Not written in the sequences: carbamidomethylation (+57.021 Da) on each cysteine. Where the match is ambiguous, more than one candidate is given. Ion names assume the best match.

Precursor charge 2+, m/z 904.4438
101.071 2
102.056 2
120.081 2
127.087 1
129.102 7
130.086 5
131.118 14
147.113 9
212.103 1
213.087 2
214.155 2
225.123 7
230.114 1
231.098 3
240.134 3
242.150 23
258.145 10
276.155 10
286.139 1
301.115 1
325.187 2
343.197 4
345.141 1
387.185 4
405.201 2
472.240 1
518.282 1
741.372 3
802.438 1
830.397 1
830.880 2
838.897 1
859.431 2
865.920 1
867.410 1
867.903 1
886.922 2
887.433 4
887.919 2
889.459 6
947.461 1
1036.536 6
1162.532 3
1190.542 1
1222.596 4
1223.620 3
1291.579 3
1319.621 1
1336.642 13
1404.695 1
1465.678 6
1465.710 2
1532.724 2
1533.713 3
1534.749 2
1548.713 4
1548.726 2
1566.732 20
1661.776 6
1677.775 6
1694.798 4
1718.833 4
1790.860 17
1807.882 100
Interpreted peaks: Q immonium (101.071), E immonium (102.056), F immonium (120.081), y1-H2O+ (129.102), y1-NH3+ (130.086), y1+ (147.113), int(QT-H2O) (212.103), int(TE-H2O) (213.087), a2+ (214.155), b2-NH3+ (225.123), int(QT) (230.114), int(TE) (231.098), b2+ (242.150), y2-H2O+ (258.145), y2+ (276.155), int(ENG) (301.115), b3-H2O+ (325.187), b3+ (343.197), int(TEN) (345.141), y3-H2O+ (387.185), y3+ (405.201), b4+ (472.240), y4+ (518.282), y6+ (802.438), y14-H2O++ (838.897), y7+ (889.459), y8+ (1036.536), b10+ (1162.532), y10+ (1222.596), y11-NH3+ (1319.621), y11+ (1336.642), y12+ (1465.678), b13+ (1532.724), y13-H2O+ (1548.726), y13+ (1566.732), b14+ (1661.776), y14-NH3+ (1677.775), y14+ (1694.798), parent+ (1807.882)
Interpretation: LQTENGEFSRQLEEK
Est. probability: 0.99
Mods: none | Molecular formula: C76H122N22O29 | Mass error: -1.0 ppm | Bond coverage: 13 of 14

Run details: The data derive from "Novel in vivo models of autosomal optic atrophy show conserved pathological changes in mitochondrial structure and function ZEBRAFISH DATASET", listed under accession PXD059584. Taxonomy: Danio rerio. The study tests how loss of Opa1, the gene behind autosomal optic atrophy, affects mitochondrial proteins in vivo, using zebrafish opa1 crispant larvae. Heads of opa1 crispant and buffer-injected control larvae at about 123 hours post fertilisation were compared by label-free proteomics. Conditions of this sample: material: larval heads. The protein sample was treated with trypsin for digestion. Note that the instrument was Q Exactive. Fragments with a clear isotope pattern were recalculated as singly charged ions.